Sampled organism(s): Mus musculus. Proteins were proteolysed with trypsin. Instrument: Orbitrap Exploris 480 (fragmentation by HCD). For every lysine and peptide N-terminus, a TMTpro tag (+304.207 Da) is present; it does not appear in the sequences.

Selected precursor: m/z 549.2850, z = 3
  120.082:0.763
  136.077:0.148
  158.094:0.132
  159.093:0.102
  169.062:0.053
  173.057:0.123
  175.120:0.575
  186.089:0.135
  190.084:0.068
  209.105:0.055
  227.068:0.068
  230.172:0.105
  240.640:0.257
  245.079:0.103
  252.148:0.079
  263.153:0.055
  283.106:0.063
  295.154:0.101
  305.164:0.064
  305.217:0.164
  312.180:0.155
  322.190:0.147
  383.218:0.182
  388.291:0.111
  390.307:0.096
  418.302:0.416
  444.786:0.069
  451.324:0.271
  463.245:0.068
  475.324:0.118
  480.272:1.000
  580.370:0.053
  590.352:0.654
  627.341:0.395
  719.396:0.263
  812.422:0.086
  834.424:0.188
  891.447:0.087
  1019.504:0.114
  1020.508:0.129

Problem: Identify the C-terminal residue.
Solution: Arginine, symbol R.

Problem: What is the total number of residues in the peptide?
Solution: Length: 12 residues.

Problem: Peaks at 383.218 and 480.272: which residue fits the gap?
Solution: A residue mass of 97.053, that of proline (P), matches the observed gap of 97.054.

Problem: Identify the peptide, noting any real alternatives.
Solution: IGDEDGQFPAHR (confident)

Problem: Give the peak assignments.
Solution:
- y4, 480.27
- immonium F, 120.08
- b3, 590.35
- y1, 175.12
- b1, 418.30
- y5, 627.34
- b4, 719.40
- y4 2+, 240.64
- b5, 834.42
- y3, 383.22
- intact tag, 305.22
- y2, 312.18
- internal GQ, 186.09
- y1-NH3, 158.09
- b7 13C, 1020.51
- internal GD, 173.06
- b2, 475.32
- b7, 1019.50
- internal DE, 245.08
- y2-NH3, 295.15
- a1, 390.31
- b6, 891.45
- y7, 812.42
- internal DE-H2O, 227.07
- y4-NH3, 463.25
- internal AH, 209.11

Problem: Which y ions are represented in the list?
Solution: y1, y2, y3, y4, y5 and y7.